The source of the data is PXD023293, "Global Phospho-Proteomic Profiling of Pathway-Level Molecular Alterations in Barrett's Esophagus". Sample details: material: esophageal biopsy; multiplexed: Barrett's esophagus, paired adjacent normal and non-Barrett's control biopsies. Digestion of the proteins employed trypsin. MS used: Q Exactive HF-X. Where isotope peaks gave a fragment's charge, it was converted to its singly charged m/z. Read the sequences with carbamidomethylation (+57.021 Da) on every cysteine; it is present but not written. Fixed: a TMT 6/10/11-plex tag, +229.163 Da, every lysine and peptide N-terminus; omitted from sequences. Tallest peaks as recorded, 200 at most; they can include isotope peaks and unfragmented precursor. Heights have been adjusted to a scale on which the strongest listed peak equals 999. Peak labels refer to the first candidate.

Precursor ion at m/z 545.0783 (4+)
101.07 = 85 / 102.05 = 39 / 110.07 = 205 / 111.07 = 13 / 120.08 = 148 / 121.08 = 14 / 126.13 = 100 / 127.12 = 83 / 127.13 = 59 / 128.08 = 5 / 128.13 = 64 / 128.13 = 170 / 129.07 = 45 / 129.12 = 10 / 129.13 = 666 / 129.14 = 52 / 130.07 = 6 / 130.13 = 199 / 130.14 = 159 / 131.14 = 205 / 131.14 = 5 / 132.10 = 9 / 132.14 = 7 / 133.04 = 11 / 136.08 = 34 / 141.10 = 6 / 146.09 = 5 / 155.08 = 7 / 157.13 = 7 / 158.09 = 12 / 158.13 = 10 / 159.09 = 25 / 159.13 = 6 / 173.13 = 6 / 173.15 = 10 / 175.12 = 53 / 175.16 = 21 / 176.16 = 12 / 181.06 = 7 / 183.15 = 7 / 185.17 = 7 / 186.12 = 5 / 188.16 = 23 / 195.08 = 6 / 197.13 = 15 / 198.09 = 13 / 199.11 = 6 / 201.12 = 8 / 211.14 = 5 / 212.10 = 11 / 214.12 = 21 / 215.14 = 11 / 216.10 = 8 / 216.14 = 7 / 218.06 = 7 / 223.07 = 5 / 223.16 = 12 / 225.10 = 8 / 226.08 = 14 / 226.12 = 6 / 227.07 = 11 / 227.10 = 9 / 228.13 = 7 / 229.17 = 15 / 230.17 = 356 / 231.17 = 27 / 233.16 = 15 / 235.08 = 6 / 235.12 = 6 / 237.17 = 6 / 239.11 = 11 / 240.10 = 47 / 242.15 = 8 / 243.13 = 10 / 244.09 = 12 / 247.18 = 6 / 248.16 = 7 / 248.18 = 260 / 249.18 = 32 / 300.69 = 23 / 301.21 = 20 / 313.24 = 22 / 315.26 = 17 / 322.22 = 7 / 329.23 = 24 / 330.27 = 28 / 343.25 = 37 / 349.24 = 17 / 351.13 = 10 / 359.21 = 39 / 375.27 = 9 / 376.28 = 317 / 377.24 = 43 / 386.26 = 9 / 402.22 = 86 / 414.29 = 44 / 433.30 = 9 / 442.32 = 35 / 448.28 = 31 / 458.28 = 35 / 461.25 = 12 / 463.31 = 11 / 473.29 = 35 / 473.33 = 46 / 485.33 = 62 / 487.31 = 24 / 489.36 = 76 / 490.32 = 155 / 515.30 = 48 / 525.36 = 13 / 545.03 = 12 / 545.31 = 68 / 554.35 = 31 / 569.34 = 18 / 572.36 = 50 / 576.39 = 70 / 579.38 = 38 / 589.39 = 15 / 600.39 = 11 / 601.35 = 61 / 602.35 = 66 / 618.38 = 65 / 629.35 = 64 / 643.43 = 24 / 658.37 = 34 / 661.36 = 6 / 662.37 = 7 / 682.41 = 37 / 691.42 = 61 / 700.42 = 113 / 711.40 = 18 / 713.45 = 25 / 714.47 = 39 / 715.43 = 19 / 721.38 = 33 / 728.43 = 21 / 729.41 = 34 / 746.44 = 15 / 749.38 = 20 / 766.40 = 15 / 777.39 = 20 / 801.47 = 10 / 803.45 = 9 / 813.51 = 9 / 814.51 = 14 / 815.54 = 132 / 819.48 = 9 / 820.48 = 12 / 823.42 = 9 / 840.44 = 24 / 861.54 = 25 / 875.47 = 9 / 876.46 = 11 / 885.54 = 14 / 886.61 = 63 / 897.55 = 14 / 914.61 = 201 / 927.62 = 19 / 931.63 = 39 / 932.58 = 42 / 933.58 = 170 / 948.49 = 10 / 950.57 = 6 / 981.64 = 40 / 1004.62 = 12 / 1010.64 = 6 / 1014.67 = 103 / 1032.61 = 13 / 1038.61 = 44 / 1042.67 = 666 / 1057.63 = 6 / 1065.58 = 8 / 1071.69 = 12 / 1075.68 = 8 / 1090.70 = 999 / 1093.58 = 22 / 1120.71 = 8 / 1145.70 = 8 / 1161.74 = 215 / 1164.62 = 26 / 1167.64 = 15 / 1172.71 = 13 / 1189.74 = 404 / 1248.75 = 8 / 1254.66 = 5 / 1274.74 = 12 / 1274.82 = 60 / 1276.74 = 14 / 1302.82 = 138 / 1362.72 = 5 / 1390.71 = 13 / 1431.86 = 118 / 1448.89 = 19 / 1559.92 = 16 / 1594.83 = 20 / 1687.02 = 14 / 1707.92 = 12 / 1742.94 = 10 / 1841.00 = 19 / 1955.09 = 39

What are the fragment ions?
376.28 y1, 490.32 y2, 618.38 y3, 746.44 y4, 343.25 b1, 458.28 b2, 815.54 b3, 914.61 b4, 1042.67 b5, 1189.74 b6, 1302.82 b7, 1431.86 b8, 1559.92 b9, 473.29 y2-NH3, 601.35 y3-NH3, 728.43 y4-H2O, 729.41 y4-NH3, 1172.71 b6-NH3, 315.26 a1, 886.61 a4, 1014.67 a5, 1161.74 a6, 1274.82 a7, 572.36 internal-DKV, 700.42 internal-DKVQ, 101.07 Imm-Q, 102.05 Imm-E, 120.08 Imm-F, 230.17 cleaved tag, 126.13 reporter, 127.12 reporter, 127.13 reporter, 128.13 reporter, 128.13 reporter, 129.13 reporter, 129.14 reporter, 130.13 reporter, 130.14 reporter, 131.14 reporter, 131.14 reporter, 121.08 Imm-F M+1, 132.14 reporter M+1, 231.17 cleaved tag M+1

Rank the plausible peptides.
IDKVQFLEQQNK
Est. probability: 99%